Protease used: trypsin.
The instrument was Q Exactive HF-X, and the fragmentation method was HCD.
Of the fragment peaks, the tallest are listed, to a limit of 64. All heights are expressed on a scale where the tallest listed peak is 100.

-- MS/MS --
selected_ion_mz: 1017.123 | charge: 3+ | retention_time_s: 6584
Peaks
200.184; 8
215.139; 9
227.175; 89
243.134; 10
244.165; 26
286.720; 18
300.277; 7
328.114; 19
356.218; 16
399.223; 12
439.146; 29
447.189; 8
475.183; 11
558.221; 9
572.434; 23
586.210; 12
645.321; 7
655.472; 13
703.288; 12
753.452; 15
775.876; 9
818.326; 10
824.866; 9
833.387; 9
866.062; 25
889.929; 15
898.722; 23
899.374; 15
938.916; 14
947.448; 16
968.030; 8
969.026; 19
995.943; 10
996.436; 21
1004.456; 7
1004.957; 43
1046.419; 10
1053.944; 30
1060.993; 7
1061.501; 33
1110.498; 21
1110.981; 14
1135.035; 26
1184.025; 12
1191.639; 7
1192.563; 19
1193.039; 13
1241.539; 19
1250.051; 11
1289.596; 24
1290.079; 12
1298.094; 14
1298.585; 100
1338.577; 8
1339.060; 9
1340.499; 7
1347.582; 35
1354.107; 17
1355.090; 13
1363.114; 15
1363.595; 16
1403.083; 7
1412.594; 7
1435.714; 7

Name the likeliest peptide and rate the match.
ILEPDDFLDDLDDEDYEEDT(ph)PK(+4)R(+6)R(+6), 99%

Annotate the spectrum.
215.139 = int(LE-28), 227.175 = b2, 243.134 = int(LE), 286.720 = y4^2, 328.114 = int(PDD), 356.218 = b3, 475.183 = int(PDDF), 572.434 = y4, 645.321 = y9^2, 655.472 = y5-98, 753.452 = y5, 775.876 = y12-98^2, 824.866 = y12^2, 833.387 = y13-98^2, 889.929 = y14-98^2, 898.722 = y21^3, 938.916 = y14^2, 947.448 = y15-98^2, 996.436 = y15^2, 1004.957 = y16-98^2, 1053.944 = y16^2, 1061.501 = y17-98^2, 1110.498 = y17^2, 1135.035 = y18-98^2, 1184.025 = y18^2, 1191.639 = y9-98, 1192.563 = y19-98^2, 1241.539 = y19^2, 1250.051 = y20-98^2, 1298.585 = y21-98^2, 1338.577 = y21-18^2, 1339.060 = y21-17^2, 1347.582 = y21^2, 1363.114 = y22-98^2, 1403.083 = y22-18^2, 1435.714 = y11-98